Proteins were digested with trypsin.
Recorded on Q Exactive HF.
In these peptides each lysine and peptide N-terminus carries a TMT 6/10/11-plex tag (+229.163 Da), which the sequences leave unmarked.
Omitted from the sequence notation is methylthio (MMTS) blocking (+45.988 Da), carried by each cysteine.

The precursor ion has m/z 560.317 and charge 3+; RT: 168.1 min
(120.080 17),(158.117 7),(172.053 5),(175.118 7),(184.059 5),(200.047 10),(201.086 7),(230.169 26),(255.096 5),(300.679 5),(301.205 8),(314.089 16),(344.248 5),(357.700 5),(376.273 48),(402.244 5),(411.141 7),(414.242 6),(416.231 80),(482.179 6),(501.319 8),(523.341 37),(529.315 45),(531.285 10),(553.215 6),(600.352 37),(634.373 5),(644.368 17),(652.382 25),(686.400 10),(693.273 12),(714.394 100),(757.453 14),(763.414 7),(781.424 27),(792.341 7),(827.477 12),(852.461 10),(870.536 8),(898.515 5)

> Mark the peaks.
m/z 376.27: y1 +K
m/z 523.34: y2 +F
m/z 652.38: y3 +E
m/z 781.42: y4 +E
m/z 852.46: y5 +A
m/z 301.21: b1 +A
m/z 416.23: b2 +D
m/z 529.32: b3 +I
m/z 600.35: b4 +A
m/z 714.39: b5 +N
m/z 827.48: b6 +L
m/z 898.52: b7 +A
m/z 634.37: y3-H2O
m/z 763.41: y4-H2O
m/z 501.32: a3
m/z 686.40: a5
m/z 201.09: internal AE
m/z 120.08: imm F
m/z 230.17: intact tag

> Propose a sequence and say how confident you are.
ADIANLAEEFK
ID confidence: near certain, 99%

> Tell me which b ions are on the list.
b1, b2, b3, b4, b5, b6 and b7.

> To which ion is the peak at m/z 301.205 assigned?
m/z 301.205 = b1; the first residue (A), charge 1+.

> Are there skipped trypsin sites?
Missed sites: 0.